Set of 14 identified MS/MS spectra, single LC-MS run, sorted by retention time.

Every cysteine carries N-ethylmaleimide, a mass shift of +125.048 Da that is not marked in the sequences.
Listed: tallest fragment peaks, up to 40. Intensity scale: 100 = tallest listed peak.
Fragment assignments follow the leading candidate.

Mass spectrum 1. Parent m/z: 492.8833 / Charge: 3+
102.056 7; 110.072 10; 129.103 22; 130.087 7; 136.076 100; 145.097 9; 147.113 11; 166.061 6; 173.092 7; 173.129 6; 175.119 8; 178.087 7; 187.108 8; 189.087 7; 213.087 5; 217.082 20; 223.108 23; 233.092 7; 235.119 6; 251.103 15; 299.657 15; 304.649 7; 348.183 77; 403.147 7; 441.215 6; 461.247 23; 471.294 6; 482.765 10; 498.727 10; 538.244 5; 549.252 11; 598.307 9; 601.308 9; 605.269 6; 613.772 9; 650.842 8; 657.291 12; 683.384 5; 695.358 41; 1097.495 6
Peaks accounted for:
175.12 → y1
461.25 → y4
598.31 → y5
299.66 → y5^2
695.36 → y6
348.18 → y6^2
441.22 → y8^2
498.73 → y9^2
1097.50 → y10
549.25 → y10^2
613.77 → y11^2
657.29 → y12^2
251.10 → b2
233.09 → b2-H2O
223.11 → a2
145.10 → AT-CO internal
173.09 → AT internal
189.09 → SE-CO internal
213.09 → DP internal
217.08 → SE internal
235.12 → PH internal
403.15 → TDAD internal
102.06 → immonium E
110.07 → immonium H
136.08 → immonium Y
Assignment: YSETDADPHNATR [firm, 99%]
Molecular formula: C60H89N19O25 | Mass error: +0.3 ppm

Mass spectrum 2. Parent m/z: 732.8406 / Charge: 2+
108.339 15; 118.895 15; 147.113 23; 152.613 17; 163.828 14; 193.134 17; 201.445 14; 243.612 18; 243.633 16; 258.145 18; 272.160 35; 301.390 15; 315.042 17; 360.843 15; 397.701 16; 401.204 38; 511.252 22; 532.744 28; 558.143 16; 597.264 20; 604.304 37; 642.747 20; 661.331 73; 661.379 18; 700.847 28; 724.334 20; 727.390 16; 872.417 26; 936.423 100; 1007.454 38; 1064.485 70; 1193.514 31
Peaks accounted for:
147.11 → y1
604.30 → y6
661.33 → y7
936.42 → y10
1007.45 → y11
1064.49 → y12
532.74 → y12^2
1193.51 → y13
597.26 → y13^2
272.16 → b3
401.20 → b4
258.15 → y2-NH3
872.42 → y10-CH4SO
511.25 → b6-H2O
700.85 → p-CH4SO^2
724.33 → p-NH3^2
Assignment: TGLEGAGM(ox)AGGSGQQK [good, 90%]
Molecular formula: C57H97N19O24S | Mass error: -0.6 ppm | From protein: Dosage compensation regulator mle (mle, P24785) | Position in protein: 92-107 | Taxon: Drosophila melanogaster

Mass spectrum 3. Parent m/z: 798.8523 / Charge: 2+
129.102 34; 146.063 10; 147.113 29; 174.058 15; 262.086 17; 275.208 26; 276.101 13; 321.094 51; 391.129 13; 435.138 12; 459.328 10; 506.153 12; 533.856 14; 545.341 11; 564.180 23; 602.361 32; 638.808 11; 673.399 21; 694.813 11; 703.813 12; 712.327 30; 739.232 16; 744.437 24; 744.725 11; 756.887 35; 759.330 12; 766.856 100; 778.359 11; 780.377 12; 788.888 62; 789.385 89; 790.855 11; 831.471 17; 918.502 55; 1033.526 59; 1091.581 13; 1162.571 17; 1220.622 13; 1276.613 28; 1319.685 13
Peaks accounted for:
147.11 → y1
275.21 → y2
545.34 → y6
602.36 → y7
673.40 → y8
744.44 → y9
831.47 → y10
918.50 → y11
1033.53 → y12
1162.57 → y13
1276.61 → y14
638.81 → y14^2
712.33 → y15^2
174.06 → b1
321.09 → b2
435.14 → b3
564.18 → b4
129.10 → y1-H2O
703.81 → y15-NH3^2
146.06 → a1
766.86 → p-CH4SO^2
262.09 → M(ox)N internal
391.13 → M(ox)NE internal
506.15 → M(ox)NED internal
Assignment: (ac)-MM(ox)NEDSSAAGGGGVKK [firm, 98%]
Molecular formula: C62H105N19O26S2 | Mass error: -1.2 ppm | From protein: Uncharacterized protein, isoform C (Rer1, A0A140SRF8) | Position in protein: 1-16 | Taxon: Drosophila melanogaster

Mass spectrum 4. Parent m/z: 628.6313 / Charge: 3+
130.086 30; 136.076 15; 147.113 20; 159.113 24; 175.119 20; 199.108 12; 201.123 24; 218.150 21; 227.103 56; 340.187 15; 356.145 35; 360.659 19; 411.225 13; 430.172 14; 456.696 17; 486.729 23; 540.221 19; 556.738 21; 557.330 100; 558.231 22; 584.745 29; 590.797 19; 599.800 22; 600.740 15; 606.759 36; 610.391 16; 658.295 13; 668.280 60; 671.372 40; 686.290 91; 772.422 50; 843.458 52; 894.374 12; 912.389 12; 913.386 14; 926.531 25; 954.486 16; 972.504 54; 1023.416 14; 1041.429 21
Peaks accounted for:
147.11 → y1
218.15 → y2
557.33 → y5
671.37 → y6
772.42 → y7
843.46 → y8
972.50 → y9
599.80 → y11^2
430.17 → b3
558.23 → b4
686.29 → b5
912.39 → b7
456.70 → b7^2
1041.43 → b8
556.74 → b9^2
130.09 → y1-NH3
201.12 → y2-NH3
954.49 → y9-H2O
590.80 → y11-H2O^2
540.22 → b4-H2O
668.28 → b5-H2O
894.37 → b7-H2O
1023.42 → b8-H2O
658.30 → a5
199.11 → PE-CO internal
227.10 → PE internal
340.19 → PEL internal
356.15 → PEE internal
411.23 → PELA internal
136.08 → immonium Y
913.39 → b7+i
Assignment: EYHQQPEEATNPELAK [firm, 99%]
Molecular formula: C81H122N22O30 | Mass error: +1.2 ppm

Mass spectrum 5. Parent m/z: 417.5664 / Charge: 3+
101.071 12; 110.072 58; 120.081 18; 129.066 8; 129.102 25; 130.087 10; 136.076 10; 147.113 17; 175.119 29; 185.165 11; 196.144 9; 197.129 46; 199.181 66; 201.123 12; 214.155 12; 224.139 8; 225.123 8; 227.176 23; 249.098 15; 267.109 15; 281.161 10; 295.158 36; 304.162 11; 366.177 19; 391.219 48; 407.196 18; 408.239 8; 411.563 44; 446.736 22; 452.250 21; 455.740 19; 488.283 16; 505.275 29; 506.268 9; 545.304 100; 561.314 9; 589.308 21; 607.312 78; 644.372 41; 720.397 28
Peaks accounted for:
175.12 → y1
304.16 → y2
488.28 → y4
545.30 → y5
644.37 → y6
391.22 → y7^2
455.74 → y8^2
505.28 → y9^2
446.74 → y8-H2O^2
224.14 → b2-H2O
225.12 → b2-NH3
452.25 → b4-H2O
589.31 → b5-H2O
295.16 → b5-H2O^2
101.07 → a1
214.16 → a2
411.56 → p-H2O^3
129.07 → GA internal
249.10 → EH-H2O internal
267.11 → EH internal
366.18 → VEH internal
110.07 → immonium H
Assignment: QLVEHVGALER [firm, 99%]
Molecular formula: C54H91N17O17 | Mass error: -0.4 ppm | From protein: RE72291p (GM130, Q8IGK8) | Position in protein: 358-368 | Taxon: Drosophila melanogaster

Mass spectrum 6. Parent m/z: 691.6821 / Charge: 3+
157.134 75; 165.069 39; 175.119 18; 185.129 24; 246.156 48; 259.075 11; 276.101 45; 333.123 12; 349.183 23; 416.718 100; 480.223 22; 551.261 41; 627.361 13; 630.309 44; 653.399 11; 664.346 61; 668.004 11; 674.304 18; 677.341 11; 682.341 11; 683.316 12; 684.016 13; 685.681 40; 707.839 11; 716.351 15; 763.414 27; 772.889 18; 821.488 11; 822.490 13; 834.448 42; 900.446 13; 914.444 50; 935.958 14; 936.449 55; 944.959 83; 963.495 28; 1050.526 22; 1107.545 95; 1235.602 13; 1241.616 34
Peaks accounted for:
175.12 → y1
246.16 → y2
416.72 → y7^2
716.35 → y12^2
772.89 → y13^2
944.96 → y16^2
630.31 → y16^3
668.00 → y17^3
185.13 → b2
1241.62 → b11
914.44 → b16^2
707.84 → y12-NH3^2
935.96 → y16-H2O^2
936.45 → y16-NH3^2
157.13 → a2
685.68 → p-H2O^3
Assignment: AISEQIAQERDTAEREAR [good, 90%]
Molecular formula: C83H141N29O33 | Mass error: -0.1 ppm | From protein: Myosin heavy chain, non-muscle (zip, Q99323) | Position in protein: 1546-1563 | Taxon: Drosophila melanogaster
Probably co-isolated: M(ox)QGSEAVLAMSSR [z=2] - b2 276.10, b3 333.12, y3 349.18, y4 480.22, y5 551.26, y6 664.35, y7 763.41, y8 834.45, y9 963.50, y10 1050.53, y11 1107.55, y12 1235.60

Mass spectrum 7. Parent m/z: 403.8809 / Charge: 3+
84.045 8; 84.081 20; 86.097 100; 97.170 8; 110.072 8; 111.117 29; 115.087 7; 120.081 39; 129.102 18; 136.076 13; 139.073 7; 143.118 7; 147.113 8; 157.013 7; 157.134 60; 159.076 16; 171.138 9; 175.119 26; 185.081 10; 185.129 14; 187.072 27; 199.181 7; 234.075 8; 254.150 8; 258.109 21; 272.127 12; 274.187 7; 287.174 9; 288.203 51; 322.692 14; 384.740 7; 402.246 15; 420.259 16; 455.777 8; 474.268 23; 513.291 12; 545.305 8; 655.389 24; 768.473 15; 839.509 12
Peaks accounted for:
175.12 → y1
288.20 → y2
474.27 → y4
545.31 → y5
258.11 → AAD internal
84.05 → immonium E-H2O
84.08 → immonium K-NH3
86.10 → immonium L/I
120.08 → immonium F
Assignment: M(ox)LKEFAADLR [good, 90%]
Molecular formula: C53H88N14O16S | Mass error: -1.2 ppm | From protein: Protein purity of essence (poe, Q9VLT5) | Position in protein: 1392-1401 | Taxon: Drosophila melanogaster

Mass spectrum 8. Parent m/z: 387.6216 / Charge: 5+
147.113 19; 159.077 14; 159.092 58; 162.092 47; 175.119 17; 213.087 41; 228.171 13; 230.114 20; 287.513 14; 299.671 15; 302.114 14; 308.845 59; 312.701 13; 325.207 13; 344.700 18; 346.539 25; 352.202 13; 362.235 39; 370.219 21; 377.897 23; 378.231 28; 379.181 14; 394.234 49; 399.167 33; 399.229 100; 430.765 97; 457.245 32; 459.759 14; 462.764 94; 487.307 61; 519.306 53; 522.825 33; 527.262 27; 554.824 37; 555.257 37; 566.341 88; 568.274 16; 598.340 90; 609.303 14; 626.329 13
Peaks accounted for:
175.12 → y1
344.70 → y5^2
394.23 → y6^2
462.76 → y7^2
308.85 → y7^3
519.31 → y8^2
346.54 → y8^3
554.82 → y9^2
370.22 → y9^3
598.34 → y10^2
399.23 → y10^3
228.17 → b2
626.33 → b5
312.70 → y5-CH4SO^2
362.24 → y6-CH4SO^2
430.77 → y7-CH4SO^2
487.31 → y8-CH4SO^2
522.83 → y9-CH4SO^2
566.34 → y10-CH4SO^2
609.30 → b5-NH3
159.08 → SA internal
213.09 → PD internal
302.11 → DW internal
399.17 → PDW internal
527.26 → KPDW internal
159.09 → immonium W
Assignment: VKPDWISAIHVLRPM(ox)R [firm, 99%]
Molecular formula: C88H144N26O21S | Mass error: -0.2 ppm | From protein: Rabconnectin-3B, isoform A (Rbcn-3B, Q9W543) | Position in protein: 155-170 | Taxon: Drosophila melanogaster

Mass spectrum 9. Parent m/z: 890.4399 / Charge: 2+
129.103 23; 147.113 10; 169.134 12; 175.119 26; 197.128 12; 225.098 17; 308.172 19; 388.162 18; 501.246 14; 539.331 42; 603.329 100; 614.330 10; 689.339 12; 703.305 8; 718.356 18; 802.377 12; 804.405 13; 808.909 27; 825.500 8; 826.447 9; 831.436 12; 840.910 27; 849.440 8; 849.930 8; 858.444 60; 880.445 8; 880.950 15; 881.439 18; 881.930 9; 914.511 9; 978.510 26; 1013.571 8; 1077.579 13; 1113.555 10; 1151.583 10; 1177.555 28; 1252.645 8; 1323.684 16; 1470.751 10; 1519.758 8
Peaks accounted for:
175.12 → y1
603.33 → y5
718.36 → y6
831.44 → y7
978.51 → y8
1077.58 → y9
840.91 → y15^2
197.13 → b2
703.31 → b7
802.38 → b8
1177.56 → b11
539.33 → y5-CH4SO
914.51 → y8-CH4SO
1519.76 → y14-CH4SO
808.91 → y15-CH4SO^2
1113.56 → b11-CH4SO
169.13 → a2
858.44 → p-CH4SO^2
881.44 → p-H2O^2
881.93 → p-NH3^2
Assignment: VPTGSNM(ox)VFIDPM(ox)ALR [firm, 99%]
Molecular formula: C77H126N20O24S2 | Mass error: -2.4 ppm | From protein: E3 ubiquitin-protein ligase hyd (hyd, P51592) | Position in protein: 1764-1779 | Taxon: Drosophila melanogaster

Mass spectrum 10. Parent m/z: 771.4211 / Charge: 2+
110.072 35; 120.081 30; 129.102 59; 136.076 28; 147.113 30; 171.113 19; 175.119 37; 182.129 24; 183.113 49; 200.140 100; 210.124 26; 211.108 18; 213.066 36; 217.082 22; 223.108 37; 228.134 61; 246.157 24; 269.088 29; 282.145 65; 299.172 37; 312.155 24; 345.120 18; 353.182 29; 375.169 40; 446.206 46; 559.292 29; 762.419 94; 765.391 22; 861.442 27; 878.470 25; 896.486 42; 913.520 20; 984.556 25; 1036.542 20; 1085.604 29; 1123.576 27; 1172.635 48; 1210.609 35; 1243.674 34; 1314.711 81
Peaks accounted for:
147.11 → y1
375.17 → y2
446.21 → y3
559.29 → y4
913.52 → y7
984.56 → y8
1085.60 → y9
1172.64 → y10
1243.67 → y11
1314.71 → y12
228.13 → b2
299.17 → b3
129.10 → y1-H2O
896.49 → y7-NH3
210.12 → b2-H2O
211.11 → b2-NH3
282.15 → b3-NH3
353.18 → b4-NH3
200.14 → a2
762.42 → p-H2O^2
171.11 → VA internal
Assignment: QVAASTAQLLIACK [firm, 99%]
Molecular formula: C67H116N18O21S | Mass error: -0.4 ppm | From protein: Rhea, isoform B (rhea, Q9VSL8) | Position in protein: 2437-2450 | Taxon: Drosophila melanogaster

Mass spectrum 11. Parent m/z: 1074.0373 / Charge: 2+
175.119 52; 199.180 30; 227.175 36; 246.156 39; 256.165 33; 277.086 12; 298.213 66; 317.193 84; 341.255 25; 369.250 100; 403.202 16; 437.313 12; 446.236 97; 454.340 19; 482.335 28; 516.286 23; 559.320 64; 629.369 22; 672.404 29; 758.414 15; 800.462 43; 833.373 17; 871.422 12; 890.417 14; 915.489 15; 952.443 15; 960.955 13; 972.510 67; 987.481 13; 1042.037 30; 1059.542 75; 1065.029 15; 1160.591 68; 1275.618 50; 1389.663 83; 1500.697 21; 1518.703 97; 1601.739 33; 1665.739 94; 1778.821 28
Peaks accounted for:
175.12 → y1
246.16 → y2
317.19 → y3
446.24 → y4
559.32 → y5
672.40 → y6
800.46 → y7
915.49 → y8
972.51 → y9
1059.54 → y10
1160.59 → y11
1275.62 → y12
1389.66 → y13
1518.70 → y14
1665.74 → y15
833.37 → y15^2
1778.82 → y16
960.96 → y18^2
227.18 → b2
298.21 → b3
369.25 → b4
482.34 → b5
629.37 → b6
758.41 → b7
987.48 → b9
1500.70 → y14-H2O
1601.74 → y15-CH4SO
952.44 → y18-NH3^2
199.18 → a2
341.26 → a4
454.34 → a5
1042.04 → p-CH4SO^2
1065.03 → p-H2O^2
256.17 → IAA internal
277.09 → M(ox)E internal
403.20 → AALM(ox) internal
Assignment: LIAALM(ox)ENDTSGDQLLEAAR [firm, 99%]
Molecular formula: C89H151N25O34S | Mass error: +1.1 ppm | From protein: Rhea, isoform B (rhea, Q9VSL8) | Position in protein: 610-629 | Taxon: Drosophila melanogaster

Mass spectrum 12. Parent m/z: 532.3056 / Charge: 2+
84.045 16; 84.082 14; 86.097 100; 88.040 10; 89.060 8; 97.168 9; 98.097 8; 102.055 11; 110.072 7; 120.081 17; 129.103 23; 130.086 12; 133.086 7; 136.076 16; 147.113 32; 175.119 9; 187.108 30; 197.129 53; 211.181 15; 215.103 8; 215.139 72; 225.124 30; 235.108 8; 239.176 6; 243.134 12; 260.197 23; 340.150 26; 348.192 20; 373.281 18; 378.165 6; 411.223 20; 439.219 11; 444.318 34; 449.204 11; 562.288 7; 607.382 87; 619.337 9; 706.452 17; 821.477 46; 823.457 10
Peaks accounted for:
147.11 → y1
260.20 → y2
373.28 → y3
444.32 → y4
607.38 → y5
706.45 → y6
821.48 → y7
243.13 → b2
129.10 → y1-H2O
130.09 → y1-NH3
225.12 → b2-H2O
340.15 → b3-H2O
439.22 → b4-H2O
102.06 → a1
215.14 → a2
187.11 → DV-CO internal
215.10 → DV internal
235.11 → YA internal
348.19 → YAL internal
378.17 → DVY internal
449.20 → DVYA internal
84.05 → immonium E-H2O
84.08 → immonium K-NH3
86.10 → immonium L/I
88.04 → immonium D
136.08 → immonium Y
Assignment: ELDVYALLK [firm, 99%]
Molecular formula: C50H82N10O15 | Mass error: +0.5 ppm

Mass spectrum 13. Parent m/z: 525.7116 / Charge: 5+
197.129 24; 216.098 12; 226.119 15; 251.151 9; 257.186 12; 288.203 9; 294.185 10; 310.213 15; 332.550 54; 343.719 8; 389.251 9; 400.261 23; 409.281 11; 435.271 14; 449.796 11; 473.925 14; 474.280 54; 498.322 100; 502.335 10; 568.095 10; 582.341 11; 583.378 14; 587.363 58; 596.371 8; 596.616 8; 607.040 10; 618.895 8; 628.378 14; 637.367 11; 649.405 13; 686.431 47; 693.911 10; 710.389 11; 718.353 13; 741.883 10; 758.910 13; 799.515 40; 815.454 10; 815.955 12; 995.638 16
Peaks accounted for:
474.28 → y4
587.36 → y5
294.19 → y5^2
686.43 → y6
343.72 → y6^2
799.52 → y7
400.26 → y7^2
449.80 → y8^2
995.64 → y9
498.32 → y9^2
332.55 → y9^3
583.38 → y11^2
389.25 → y11^3
618.90 → y12^2
758.91 → b14^2
815.45 → b15^2
216.10 → a2
197.13 → PV internal
226.12 → PQ internal
251.15 → LH internal
310.21 → IPV internal
409.28 → PVLV internal
815.96 → b15^2+i
Assignment: NELHSLLDKPQLAGIPVLVLGNKR [good, 90%]
Molecular formula: C118H202N34O33 | Mass error: +1.6 ppm | From protein: ADP-ribosylation factor-like protein 8 (Arl8, Q9VHV5) | Position in protein: 109-132 | Taxon: Drosophila melanogaster

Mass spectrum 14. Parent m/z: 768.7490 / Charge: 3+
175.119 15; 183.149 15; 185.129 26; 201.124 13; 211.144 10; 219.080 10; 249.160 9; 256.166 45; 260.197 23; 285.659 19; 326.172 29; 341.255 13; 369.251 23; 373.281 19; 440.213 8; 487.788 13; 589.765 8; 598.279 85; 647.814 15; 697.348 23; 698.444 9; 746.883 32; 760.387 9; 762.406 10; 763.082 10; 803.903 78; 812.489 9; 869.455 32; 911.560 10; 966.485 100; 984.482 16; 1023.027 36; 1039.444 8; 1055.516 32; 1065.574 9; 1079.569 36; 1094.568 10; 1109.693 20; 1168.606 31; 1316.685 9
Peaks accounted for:
260.20 → y2
373.28 → y3
698.44 → y6
812.49 → y7
911.56 → y8
1109.69 → y10
285.66 → b4^2
598.28 → b9^2
647.81 → b10^2
697.35 → b11^2
746.88 → b12^2
803.90 → b13^2
966.49 → b16^2
1023.03 → b17^2
1079.57 → b18^2
1065.57 → y18-H2O^2
589.77 → b9-NH3^2
763.08 → p-NH3^3
183.15 → PI-CO internal
211.14 → PI internal
326.17 → PID internal
440.21 → NPID internal
Assignment: RRQEPSYYDVVVNPIDLLK [firm, 99%]
Molecular formula: C104H166N28O31 | Mass error: -1.0 ppm

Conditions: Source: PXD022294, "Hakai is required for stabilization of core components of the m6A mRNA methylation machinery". Sample from Drosophila melanogaster. Conditions of this sample: strain: S2R+; material: cells; genotype: control knockdown (lacZ dsRNA). Digestion enzyme: trypsin. MS instrument: Q Exactive Plus | fragmentation: HCD.